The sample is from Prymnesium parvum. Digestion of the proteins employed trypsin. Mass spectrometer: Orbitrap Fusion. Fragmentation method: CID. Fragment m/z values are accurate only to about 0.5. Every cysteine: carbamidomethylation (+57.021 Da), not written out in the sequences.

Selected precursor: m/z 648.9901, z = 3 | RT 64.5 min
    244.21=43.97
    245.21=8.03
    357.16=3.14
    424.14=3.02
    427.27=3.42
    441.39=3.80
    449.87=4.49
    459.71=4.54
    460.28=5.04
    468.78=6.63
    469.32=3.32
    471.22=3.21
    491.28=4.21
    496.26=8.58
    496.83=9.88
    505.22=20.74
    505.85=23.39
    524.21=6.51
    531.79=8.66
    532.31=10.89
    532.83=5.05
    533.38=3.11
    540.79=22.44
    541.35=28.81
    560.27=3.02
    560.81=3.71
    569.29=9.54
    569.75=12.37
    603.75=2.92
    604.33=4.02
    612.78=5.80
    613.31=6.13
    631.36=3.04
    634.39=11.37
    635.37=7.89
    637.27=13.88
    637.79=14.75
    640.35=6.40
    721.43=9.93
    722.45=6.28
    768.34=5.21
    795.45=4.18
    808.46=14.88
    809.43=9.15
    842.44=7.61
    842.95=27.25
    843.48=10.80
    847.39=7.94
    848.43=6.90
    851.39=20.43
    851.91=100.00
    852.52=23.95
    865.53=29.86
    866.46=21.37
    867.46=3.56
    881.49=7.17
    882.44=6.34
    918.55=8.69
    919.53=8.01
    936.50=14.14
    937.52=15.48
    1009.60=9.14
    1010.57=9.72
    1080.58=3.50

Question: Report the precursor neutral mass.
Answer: Taking the proton mass 1.00728 off the m/z and then multiplying by 3 gives 1943.948 Da.

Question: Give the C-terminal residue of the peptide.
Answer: Lysine, K.

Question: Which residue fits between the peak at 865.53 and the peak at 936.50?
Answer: Here the gap is 70.97, a match for alanine (A) with its residue mass of 71.04.

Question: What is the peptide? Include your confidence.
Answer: TTIHAEDLQAGSSYNIPK (confidence 0.99)

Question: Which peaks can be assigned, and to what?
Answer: y2 +PK = 244.21 | y5 +YNI = 634.39 | y6 +S = 721.43 | y7 +S = 808.46 | y8 +G = 865.53 | y9 +A = 936.50 | y9²⁺ = 468.78 | b7 = 768.34 | b8 +L = 881.49 | b8²⁺ = 441.39 | b9 +Q = 1009.60 | b9²⁺ = 505.22 | b10 +A = 1080.58 | b10²⁺ = 540.79 | b11²⁺ +G = 569.75 | b12²⁺ +S = 612.78 | b16²⁺ = 851.39 | y8-H2O = 847.39 | y9-H2O = 918.55 | b10-H2O²⁺ = 531.79 | b16-H2O²⁺ = 842.44 | b9-H2O²⁺ or a5 = 496.26 | y7 iso1 = 809.43 | y8 iso1 = 866.46

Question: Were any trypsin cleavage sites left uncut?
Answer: Zero missed sites.

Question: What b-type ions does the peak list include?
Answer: b7, b8, b9, b10, b11, b12 and b16.